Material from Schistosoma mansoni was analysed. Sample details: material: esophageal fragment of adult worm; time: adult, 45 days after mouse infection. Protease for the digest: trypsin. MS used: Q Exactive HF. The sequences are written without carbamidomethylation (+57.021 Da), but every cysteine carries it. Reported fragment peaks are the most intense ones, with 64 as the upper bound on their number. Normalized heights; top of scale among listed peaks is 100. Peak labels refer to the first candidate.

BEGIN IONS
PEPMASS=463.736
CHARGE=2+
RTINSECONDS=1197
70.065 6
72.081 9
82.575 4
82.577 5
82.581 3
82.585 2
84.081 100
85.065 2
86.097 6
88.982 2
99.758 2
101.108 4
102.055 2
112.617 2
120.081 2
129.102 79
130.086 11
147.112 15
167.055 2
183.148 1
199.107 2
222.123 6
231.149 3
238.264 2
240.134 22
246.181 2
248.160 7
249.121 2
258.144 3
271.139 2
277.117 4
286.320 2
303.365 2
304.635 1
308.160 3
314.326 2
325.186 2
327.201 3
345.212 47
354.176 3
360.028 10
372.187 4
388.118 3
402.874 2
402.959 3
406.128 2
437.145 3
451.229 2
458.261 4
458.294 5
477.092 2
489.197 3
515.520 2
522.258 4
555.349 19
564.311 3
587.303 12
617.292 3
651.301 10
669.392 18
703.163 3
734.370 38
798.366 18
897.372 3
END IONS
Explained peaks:
84.08  immonium K-NH3
129.10  y1-H2O
734.37  y6-CH4SO
798.37  y6
147.11  y1
587.30  y5-CH4SO
130.09  y1-NH3
651.30  y5
72.08  immonium V
458.26  y4-CH4SO
522.26  y4
101.11  a1
617.29  b5-CH4SO
120.08  immonium F
246.18  y2
102.06  immonium E
Best match: KFEEM[Oxidation]VK (good)
Mods: oxidation on M5
Explained intensity: 57%
Cleavages seen: 5 of 6
Protein match: T-complex protein 1 subunit epsilon (G4VF75)
Position in protein: 289-295
Taxon: Schistosoma mansoni
Stretches of unproven order: E4-M5
Likely co-fragmented peptide: EKNPLPTK (2+, m/z 463.77): y2 248.16, b2 258.14, y3 345.21, b3 372.19, y4 458.29, y5 555.35, y6 669.39